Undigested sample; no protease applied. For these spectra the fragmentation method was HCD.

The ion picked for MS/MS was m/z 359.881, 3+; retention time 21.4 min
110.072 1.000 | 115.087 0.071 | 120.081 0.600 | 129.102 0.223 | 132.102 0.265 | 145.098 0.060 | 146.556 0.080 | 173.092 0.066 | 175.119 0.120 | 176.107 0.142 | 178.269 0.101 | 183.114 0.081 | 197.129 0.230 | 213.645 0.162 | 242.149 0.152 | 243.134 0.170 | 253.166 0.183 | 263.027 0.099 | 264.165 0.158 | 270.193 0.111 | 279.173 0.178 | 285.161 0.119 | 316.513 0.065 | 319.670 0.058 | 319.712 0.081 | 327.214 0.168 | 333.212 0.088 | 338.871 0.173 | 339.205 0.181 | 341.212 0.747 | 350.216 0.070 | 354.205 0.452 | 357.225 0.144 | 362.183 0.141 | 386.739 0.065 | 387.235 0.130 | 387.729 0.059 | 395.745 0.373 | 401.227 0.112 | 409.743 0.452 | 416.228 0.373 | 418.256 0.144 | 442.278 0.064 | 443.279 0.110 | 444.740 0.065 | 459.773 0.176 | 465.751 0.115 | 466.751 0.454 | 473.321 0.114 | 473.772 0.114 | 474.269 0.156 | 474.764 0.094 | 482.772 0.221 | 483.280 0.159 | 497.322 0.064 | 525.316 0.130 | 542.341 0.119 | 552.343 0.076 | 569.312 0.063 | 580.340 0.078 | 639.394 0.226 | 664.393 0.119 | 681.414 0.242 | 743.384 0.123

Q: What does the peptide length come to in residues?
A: It contains 9 residues.

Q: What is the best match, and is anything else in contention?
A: LRSPARHQL, almost certain, 99%

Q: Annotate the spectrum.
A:
| m/z | ion |
|---|---|
| 110.072 | imm H |
| 132.102 | y_1 |
| 242.149 | y_2-H2O |
| 243.134 | y_2-NH3 |
| 253.166 | b_2-NH3 |
| 270.193 | b_2 |
| 341.212 | b_6++ |
| 354.205 | precursor-NH3+++ |
| 357.225 | b_3 |
| 401.227 | b_7-NH3++ |
| 409.743 | b_7++ |
| 473.772 | b_8++ |
| 482.772 | y_8++ |
| 497.322 | a_5 |
| 525.316 | b_5 |
| 664.393 | b_6-NH3 |
| 681.414 | b_6 |

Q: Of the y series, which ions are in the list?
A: y1 and y8.